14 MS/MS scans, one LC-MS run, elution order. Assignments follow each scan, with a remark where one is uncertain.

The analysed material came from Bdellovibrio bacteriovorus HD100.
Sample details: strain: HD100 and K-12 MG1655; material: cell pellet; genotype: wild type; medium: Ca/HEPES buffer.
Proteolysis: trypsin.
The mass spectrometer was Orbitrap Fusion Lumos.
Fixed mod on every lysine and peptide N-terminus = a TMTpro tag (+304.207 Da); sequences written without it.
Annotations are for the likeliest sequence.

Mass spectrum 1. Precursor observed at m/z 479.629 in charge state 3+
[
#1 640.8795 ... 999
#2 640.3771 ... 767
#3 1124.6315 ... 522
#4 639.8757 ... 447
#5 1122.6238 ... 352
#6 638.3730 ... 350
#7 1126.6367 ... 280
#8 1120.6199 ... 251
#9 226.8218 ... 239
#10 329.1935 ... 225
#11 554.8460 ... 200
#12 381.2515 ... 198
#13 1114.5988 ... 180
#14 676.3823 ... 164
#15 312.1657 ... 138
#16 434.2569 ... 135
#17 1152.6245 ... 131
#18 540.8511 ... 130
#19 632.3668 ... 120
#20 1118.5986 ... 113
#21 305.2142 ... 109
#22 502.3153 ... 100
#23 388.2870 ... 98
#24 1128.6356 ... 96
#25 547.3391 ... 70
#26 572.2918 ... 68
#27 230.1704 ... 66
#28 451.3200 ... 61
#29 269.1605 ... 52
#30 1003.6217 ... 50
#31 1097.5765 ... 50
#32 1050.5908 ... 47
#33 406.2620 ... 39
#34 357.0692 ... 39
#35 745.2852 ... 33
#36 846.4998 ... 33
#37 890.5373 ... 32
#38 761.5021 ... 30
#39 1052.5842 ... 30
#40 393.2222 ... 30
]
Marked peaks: 329.1935 y3; 761.5021 y4; 381.2515 y4++; 890.5373 y5; 1003.6217 y6; 502.3153 y6++; 434.2569 b1; 547.3391 b2; 676.3823 b3; 554.8460 b4++; 312.1657 y3-NH3; 406.2620 a1; 305.2142 intact tag
Sequence: ELEKPGR (95%)
Chemical formula: C51[13C]14H111N13[15N]4O18
Matched intensity: 21%
Protein match: S1 motif domain-containing protein (Bd0954, Q6MPA5)

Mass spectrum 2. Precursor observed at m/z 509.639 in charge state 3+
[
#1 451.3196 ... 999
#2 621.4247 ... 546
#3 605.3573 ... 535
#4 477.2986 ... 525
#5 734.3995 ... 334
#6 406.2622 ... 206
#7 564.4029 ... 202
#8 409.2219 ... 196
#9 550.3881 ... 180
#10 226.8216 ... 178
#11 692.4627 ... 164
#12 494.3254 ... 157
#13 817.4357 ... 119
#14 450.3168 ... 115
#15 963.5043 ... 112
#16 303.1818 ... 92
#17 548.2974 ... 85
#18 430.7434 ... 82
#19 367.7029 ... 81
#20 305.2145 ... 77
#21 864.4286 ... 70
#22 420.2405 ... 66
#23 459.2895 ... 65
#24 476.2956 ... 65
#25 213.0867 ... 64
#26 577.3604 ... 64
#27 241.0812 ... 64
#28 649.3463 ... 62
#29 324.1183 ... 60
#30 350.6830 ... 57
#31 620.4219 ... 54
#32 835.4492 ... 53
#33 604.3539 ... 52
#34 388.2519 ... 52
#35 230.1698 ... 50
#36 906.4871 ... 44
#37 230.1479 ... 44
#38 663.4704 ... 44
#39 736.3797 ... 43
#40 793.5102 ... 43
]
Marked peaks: 451.3196 y1; 564.4029 y2; 621.4247 y3; 692.4627 y4; 793.5102 y5; 406.2622 b1; 477.2986 b2; 605.3573 b3; 734.3995 b4; 835.4492 b5; 906.4871 b6; 963.5043 b7; 388.2519 y5-H2O++; 459.2895 b2-H2O; 817.4357 b5-H2O; 577.3604 a3; 305.2145 intact tag
Sequence: TAQETAGLK (99%)
Chemical formula: C54[13C]14H117N13[15N]4O21
Matched intensity: 68%
Protein match: 3-hydroxybutyryl-CoA dehydrogenase (Bd1850, Q6MM00)

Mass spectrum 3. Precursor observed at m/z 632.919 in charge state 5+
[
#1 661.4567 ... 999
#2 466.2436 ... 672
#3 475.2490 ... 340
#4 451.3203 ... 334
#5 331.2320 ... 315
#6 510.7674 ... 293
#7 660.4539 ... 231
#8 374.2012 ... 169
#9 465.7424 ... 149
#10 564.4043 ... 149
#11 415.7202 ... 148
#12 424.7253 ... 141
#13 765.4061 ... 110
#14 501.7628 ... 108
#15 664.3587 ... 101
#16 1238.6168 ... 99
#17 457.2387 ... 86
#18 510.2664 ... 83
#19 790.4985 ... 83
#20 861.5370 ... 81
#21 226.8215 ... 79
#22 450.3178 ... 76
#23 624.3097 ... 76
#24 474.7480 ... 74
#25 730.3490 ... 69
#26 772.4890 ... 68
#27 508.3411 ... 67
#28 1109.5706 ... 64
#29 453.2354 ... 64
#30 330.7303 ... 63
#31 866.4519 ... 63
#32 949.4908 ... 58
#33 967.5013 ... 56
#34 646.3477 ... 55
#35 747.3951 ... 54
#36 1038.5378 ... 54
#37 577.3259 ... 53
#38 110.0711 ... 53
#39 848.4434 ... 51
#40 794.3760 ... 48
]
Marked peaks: 451.3203 y1; 508.3411 y2; 624.3097 b9++; 730.3490 b11++; 794.3760 b12++; 110.0711 imm H
Sequence: RGDMPANSNPDQMHFAQQVSHGK (60%)
Looks chimeric with: ANSSTTTAAEPLK (3+), giving 564.4043 y2; 577.3259 b3; 661.4567 y3; 664.3587 b4; 765.4061 b5; 790.4985 y4; 861.5370 y5; 866.4519 b6; 967.5013 b7; 1038.5378 b8; 1109.5706 b9; 1238.6168 b10

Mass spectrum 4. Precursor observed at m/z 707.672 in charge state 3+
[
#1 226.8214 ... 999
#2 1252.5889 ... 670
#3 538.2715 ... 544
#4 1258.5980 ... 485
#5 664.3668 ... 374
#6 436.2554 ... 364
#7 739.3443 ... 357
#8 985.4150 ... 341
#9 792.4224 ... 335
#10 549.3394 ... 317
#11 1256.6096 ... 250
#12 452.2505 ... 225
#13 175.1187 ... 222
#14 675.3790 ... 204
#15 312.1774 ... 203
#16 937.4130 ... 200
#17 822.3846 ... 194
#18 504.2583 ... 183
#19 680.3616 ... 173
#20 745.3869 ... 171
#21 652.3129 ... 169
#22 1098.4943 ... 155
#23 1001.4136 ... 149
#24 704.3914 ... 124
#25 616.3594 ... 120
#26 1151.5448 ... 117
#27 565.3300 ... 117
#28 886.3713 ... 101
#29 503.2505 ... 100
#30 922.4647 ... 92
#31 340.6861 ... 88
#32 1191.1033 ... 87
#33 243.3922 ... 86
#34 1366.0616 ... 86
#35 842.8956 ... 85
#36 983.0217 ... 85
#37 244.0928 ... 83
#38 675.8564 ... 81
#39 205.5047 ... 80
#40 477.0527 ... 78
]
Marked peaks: 175.1187 y1; 312.1774 y2; 538.2715 y4; 652.3129 y5; 739.3443 y6; 886.3713 y7; 1001.4136 y8; 436.2554 b1; 549.3394 b2; 664.3668 b3; 792.4224 b4; 822.3846 y7-CH4SO; 937.4130 y8-CH4SO; 1151.5448 y10-CH4SO
Sequence: MIDQNTLDM[+15.9949]SNPEHR (98%)
Chemical formula: C80[13C]7H142N24[15N]2O31S2
Matched intensity: 41%
Protein match: Uncharacterized protein (Bd0401, Q6MQQ9)

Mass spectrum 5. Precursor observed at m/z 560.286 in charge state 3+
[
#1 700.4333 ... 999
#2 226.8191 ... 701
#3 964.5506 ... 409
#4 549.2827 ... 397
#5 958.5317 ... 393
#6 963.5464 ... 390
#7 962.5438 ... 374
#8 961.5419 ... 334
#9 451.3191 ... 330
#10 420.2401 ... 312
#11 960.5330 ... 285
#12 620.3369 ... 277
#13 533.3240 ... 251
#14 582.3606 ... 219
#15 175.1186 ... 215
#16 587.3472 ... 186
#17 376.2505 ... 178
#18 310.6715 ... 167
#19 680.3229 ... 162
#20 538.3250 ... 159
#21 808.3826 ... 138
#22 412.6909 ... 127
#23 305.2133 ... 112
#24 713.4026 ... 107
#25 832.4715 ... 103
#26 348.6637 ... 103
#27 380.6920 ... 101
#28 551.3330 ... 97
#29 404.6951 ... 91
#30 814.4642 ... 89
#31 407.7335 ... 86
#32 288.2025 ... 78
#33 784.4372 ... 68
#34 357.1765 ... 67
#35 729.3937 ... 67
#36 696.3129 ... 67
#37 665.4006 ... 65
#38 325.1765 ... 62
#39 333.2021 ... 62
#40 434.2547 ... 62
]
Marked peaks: 451.3191 y1; 582.3606 y2; 729.3937 y3; 434.2547 b1; 549.2827 b2; 680.3229 b3; 808.3826 b4; 665.4006 y3-CH4SO; 305.2133 intact tag
Sequence: EDMQAAM[+15.9949]MK (75%); alternatively EDM[+15.9949]QAAMMK (20%)
The peaks do not settle the modification site.
Protein match: Peptidyl-prolyl cis-trans isomerase (fkpA, Q6MK44)

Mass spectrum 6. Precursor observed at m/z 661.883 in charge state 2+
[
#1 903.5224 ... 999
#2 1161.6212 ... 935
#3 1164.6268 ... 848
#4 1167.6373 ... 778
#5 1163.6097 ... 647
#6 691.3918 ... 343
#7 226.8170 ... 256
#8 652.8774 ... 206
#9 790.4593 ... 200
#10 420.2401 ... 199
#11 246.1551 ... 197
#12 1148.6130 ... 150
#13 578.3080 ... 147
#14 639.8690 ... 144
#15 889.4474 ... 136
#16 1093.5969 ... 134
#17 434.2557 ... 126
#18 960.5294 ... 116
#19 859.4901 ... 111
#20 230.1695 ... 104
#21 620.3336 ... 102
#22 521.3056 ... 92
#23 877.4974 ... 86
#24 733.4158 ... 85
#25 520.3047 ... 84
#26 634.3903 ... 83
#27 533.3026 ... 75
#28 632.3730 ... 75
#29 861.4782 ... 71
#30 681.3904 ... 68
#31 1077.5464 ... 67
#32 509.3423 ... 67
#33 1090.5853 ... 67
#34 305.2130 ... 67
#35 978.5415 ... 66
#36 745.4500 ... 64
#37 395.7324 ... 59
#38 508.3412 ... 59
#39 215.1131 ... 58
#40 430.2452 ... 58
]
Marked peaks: 533.3026 y5; 632.3730 y6; 745.4500 y7; 903.5224 y9; 420.2401 b1; 578.3080 b3; 691.3918 b4; 790.4593 b5; 877.4974 b6; 978.5415 b7; 215.1131 y2-NH3; 960.5294 b7-H2O; 652.8774 prec-H2O++; 305.2130 intact tag
Sequence: DGTIVSTIGR (99%)
Chemical formula: C50[13C]7H100N14[15N]2O19
Matched intensity: 33%
Protein match: Carboxyl-terminal protease (ctpA, Q6MRC0)

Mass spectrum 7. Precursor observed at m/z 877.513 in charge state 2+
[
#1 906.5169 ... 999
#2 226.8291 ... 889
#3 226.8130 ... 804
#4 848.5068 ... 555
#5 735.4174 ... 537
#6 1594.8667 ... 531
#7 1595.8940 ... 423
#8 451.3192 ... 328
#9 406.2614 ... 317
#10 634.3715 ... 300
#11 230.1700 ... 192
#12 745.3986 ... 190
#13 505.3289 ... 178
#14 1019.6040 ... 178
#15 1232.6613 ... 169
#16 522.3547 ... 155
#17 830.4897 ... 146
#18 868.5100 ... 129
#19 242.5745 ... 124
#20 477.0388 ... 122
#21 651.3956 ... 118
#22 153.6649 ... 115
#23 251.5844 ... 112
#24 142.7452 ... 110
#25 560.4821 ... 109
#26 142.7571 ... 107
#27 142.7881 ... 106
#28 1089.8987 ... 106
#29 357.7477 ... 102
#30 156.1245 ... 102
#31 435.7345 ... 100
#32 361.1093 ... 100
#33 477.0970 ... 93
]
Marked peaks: 451.3192 y1; 522.3547 y2; 651.3956 y3; 906.5169 y6; 1019.6040 y7; 406.2614 b1; 505.3289 b2; 634.3715 b3; 735.4174 b4; 848.5068 b5; 1232.6613 b9; 830.4897 b5-H2O; 868.5100 prec-H2O++
Sequence: TVETLPSAEAK (99%)
Chemical formula: C65[13C]14H134N14[15N]4O25
Matched intensity: 48%
Protein match: OmpA-like domain-containing protein (Bd2244, Q6MKY2)

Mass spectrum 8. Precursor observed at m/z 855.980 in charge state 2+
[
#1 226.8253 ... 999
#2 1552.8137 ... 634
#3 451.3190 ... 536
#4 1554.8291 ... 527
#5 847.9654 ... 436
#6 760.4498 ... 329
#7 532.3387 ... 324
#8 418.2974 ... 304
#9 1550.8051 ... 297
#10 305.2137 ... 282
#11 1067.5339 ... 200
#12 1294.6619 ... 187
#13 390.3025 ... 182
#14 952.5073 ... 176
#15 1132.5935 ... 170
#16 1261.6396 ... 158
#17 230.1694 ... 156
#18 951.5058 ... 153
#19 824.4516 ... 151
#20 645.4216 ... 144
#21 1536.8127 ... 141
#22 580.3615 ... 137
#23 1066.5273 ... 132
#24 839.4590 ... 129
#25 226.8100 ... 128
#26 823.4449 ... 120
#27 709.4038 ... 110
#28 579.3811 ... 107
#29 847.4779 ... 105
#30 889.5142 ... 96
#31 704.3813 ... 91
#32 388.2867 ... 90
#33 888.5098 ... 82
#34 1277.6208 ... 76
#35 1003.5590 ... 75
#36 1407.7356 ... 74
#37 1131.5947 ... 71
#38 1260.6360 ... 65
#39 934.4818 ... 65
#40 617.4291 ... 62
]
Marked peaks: 451.3190 y1; 580.3615 y2; 709.4038 y3; 823.4449 y4; 951.5058 y5; 1066.5273 y6; 418.2974 b1; 532.3387 b2; 645.4216 b3; 760.4498 b4; 888.5098 b5; 1131.5947 b7; 1260.6360 b8; 934.4818 y5-NH3; 390.3025 a1; 617.4291 a3; 305.2137 intact tag; 952.5073 y5 M+1
Sequence: LNLDQNEEK (99%)
Chemical formula: C61[13C]14H125N15[15N]4O25
Matched intensity: 39%
Protein match: DnaK deletion suppressor protein (dksA, Q6MHM2)

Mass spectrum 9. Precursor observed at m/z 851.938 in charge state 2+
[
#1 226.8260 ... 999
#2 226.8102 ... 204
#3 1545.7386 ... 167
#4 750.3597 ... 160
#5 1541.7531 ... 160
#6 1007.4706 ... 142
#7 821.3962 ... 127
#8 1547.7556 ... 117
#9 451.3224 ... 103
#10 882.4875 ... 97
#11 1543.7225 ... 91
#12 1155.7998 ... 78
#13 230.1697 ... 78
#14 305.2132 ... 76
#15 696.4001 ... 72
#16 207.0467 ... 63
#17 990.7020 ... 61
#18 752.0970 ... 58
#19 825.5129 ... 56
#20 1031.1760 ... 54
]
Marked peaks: 451.3224 y1; 696.4001 y3; 882.4875 y4; 750.3597 b5; 821.3962 b6; 1007.4706 b7; 305.2132 intact tag
Sequence: SGGEDAWMNK (90%)
Chemical formula: C61[13C]14H117N15[15N]4O23S
Matched intensity: 26%
Protein match: Uncharacterized protein (Bd2910, Q6MJ73)

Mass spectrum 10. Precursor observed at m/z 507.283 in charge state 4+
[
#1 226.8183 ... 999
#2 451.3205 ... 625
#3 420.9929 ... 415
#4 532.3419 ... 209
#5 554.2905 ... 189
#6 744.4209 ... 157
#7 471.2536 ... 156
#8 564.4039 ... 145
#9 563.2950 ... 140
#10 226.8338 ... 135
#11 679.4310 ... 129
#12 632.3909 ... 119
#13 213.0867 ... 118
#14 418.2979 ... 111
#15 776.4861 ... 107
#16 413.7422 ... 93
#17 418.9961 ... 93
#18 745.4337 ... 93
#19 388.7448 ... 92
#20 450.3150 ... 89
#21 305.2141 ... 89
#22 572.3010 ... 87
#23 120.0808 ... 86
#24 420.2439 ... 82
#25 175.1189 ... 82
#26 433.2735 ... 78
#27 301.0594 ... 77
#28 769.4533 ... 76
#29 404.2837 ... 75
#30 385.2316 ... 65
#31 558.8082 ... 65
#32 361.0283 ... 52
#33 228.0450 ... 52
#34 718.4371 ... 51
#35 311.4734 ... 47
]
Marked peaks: 451.3205 y1; 420.2439 b1; 632.3909 b3; 769.4533 b4; 385.2316 b4++; 413.7422 b5++; 471.2536 b6++; 572.3010 b8++; 718.4371 y4-H2O; 563.2950 b8-H2O++; 120.0808 imm F; 305.2141 intact tag
Sequence: DVIHGDTTFEGVK (99%)
Chemical formula: C78[13C]14H146N18[15N]4O28
Matched intensity: 32%
Protein match: tRNA modification GTPase MnmE (mnmE, Q6MGL5)

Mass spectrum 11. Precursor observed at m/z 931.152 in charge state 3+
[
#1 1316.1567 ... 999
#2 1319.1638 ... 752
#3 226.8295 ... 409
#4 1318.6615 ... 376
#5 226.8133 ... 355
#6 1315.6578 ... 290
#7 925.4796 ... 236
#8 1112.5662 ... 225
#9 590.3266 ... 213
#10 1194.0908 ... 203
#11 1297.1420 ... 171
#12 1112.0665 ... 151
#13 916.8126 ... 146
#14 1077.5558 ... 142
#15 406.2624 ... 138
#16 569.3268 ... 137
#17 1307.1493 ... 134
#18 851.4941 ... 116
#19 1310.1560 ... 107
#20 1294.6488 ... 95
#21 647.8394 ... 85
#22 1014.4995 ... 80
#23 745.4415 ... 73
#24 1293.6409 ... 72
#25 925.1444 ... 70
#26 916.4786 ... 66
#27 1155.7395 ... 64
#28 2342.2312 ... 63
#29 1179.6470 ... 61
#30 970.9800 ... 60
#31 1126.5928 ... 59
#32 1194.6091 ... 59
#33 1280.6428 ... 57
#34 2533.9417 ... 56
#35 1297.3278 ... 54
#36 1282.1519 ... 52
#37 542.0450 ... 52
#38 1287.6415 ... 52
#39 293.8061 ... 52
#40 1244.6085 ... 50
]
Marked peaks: 851.4941 y7; 1179.6470 y10; 590.3266 y10++; 647.8394 y11++; 1112.0665 y20++; 406.2624 b1; 569.3268 b2; 970.9800 b15++; 1126.5928 b18++; 925.1444 prec-H2O+++; 925.4796 prec-NH3+++; 1112.5662 y20++ M+1
Sequence: TYPVTSNTTVEDRGDVLVYTTR (90%)
Chemical formula: C115[13C]7H196N30[15N]2O42
Matched intensity: 23%
Protein match: Uncharacterized protein (Bd0983, Q6MP80)

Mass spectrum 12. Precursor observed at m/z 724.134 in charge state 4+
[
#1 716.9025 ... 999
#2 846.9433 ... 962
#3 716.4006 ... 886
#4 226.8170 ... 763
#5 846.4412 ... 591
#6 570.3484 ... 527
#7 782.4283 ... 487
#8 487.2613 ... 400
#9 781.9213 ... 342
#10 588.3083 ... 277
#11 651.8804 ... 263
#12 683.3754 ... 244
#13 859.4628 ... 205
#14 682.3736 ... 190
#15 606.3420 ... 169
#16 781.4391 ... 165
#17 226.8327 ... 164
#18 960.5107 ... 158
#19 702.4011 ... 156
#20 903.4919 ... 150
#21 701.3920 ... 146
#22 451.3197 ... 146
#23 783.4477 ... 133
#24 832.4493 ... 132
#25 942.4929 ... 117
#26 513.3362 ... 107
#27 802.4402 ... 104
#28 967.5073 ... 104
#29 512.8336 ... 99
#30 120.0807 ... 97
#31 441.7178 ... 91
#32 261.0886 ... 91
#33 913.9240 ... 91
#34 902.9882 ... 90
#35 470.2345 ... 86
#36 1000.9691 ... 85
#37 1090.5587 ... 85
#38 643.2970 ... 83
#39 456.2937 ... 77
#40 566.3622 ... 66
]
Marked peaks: 487.2613 y4; 588.3083 y5; 701.3920 y6; 802.4402 y7; 859.4628 y8; 960.5107 y9; 456.2937 b3++; 512.8336 b4++; 570.3484 b5++; 651.8804 b6++; 716.4006 b7++; 781.9213 b8++; 846.4412 b9++; 902.9882 b10++; 967.5073 b11++; 470.2345 y4-NH3; 683.3754 y6-H2O; 942.4929 y9-H2O; 261.0886 internal EM; 513.3362 b4++ M+1; 716.9025 b7++ M+1; 782.4283 b8++ M+1; 846.9433 b9++ M+1; 903.4919 b10++ M+1
Sequence: SSKLDYEMELETGTLTPSQR (99%)
Chemical formula: C112[13C]14H207N27[15N]4O43S
Matched intensity: 74%
Protein match: Uncharacterized protein (Bd1235, Q6MNL3)

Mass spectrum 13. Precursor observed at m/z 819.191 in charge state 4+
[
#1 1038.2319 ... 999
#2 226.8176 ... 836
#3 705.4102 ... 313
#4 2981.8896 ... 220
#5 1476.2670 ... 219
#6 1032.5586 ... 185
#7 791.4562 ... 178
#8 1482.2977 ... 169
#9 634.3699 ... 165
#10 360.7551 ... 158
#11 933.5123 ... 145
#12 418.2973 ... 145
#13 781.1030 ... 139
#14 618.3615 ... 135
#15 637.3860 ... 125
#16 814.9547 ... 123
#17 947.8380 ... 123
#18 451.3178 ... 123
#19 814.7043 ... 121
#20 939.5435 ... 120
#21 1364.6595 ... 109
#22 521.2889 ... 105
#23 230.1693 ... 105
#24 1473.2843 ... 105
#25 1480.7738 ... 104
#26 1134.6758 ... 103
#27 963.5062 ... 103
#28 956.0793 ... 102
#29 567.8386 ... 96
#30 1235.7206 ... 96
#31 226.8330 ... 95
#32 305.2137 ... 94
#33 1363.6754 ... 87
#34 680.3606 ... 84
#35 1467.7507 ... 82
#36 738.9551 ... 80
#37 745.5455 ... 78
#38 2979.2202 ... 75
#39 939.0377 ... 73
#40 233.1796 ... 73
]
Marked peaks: 451.3178 y1; 738.9551 y7++; 939.0377 y10++; 680.3606 b3; 814.7043 prec-H2O++++; 305.2137 intact tag; 814.9547 prec-H2O++++ M+1; 939.5435 y10++ M+1
Sequence: DLM[+15.9949]SEDVTSVWVDDVEIHKK (60%)
Looks chimeric with: TDLALDEWDKEITPSTELRK (4+), giving 521.2889 b2; 634.3699 b3; 705.4102 b4; 1134.6758 y7; 1235.7206 y8; 1363.6754 b9

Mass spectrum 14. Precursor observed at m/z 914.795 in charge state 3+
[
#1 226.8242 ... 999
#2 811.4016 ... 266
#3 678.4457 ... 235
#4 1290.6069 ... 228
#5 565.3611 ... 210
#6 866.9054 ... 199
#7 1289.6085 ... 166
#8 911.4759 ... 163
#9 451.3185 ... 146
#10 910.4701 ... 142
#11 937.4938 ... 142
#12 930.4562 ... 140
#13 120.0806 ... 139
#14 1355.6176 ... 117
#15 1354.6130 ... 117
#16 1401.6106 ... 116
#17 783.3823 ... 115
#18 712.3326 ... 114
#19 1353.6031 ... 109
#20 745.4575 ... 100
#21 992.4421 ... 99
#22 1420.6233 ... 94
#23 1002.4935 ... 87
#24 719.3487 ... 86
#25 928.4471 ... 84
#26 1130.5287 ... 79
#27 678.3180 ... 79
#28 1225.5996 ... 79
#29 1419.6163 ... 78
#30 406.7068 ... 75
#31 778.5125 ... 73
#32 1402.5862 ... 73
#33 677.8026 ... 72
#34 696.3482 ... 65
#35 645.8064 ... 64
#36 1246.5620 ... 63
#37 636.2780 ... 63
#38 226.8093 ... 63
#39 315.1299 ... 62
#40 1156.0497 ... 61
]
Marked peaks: 451.3185 y1; 565.3611 y2; 678.4457 y3; 696.3482 b3; 783.3823 b4; 930.4562 b5; 1130.5287 b7; 1419.6163 b10; 1401.6106 b10-H2O; 120.0806 imm F; 1420.6233 b10 M+1
Sequence: DFESFAEDSSPAGSSFVLNK (90%)
Chemical formula: C110[13C]14H186N24[15N]4O41
Matched intensity: 26%
Protein match: Uncharacterized protein (Bd1713, Q6MMC3)